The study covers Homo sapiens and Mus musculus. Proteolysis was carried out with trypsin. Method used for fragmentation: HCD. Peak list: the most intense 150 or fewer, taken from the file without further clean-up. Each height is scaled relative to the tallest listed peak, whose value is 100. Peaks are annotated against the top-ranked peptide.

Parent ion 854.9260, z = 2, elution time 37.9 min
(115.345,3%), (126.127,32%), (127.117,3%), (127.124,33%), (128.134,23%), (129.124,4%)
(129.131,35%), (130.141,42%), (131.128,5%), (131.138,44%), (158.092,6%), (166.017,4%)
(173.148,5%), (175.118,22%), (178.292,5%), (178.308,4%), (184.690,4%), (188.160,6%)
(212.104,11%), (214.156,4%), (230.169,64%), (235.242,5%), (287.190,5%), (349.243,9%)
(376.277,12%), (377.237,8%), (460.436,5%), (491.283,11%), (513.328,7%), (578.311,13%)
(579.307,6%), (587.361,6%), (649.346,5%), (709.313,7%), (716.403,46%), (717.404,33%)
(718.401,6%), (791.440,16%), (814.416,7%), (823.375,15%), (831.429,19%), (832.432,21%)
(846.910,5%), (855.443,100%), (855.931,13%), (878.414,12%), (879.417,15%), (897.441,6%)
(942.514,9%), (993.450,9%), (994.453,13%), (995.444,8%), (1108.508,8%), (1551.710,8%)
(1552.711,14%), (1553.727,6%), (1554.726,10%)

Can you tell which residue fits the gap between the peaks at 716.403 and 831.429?
The step is 115.026; aspartate (D) has residue mass 115.027 and matches it.

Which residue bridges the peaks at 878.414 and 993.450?
The residue mass of aspartate (D) is 115.027, which matches the gap of 115.036.

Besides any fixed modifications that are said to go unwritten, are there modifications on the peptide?
Yes, it has a TMT 6/10/11-plex tag on the N-terminus.

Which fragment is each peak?
y1 +R 175.118; y6 716.403; y7 +D 831.429; b1 +[TMT6plex]-F 377.237; b2 +N 491.283; b3 +S 578.311; b4 +A 649.346; b6 +ND 878.414; b7 +D 993.450; y1-NH3 158.092; a1 349.243; intact tag 230.169; reporter 126.127; reporter 127.124; reporter 128.134; reporter 129.131; reporter 130.141; reporter 131.138; y6 iso1 717.404

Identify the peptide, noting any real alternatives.
[TMT6plex]-FNSANDDNVTQVR (99%)

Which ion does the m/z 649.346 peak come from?
That peak, m/z 649.346, is b4: the first 4 residues (FNSA), charge 1+.

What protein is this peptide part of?
Catalase (CAT, P00432, Bos taurus), residues 432 to 444.

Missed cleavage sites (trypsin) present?
No.

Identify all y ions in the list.
y1, y6 and y7.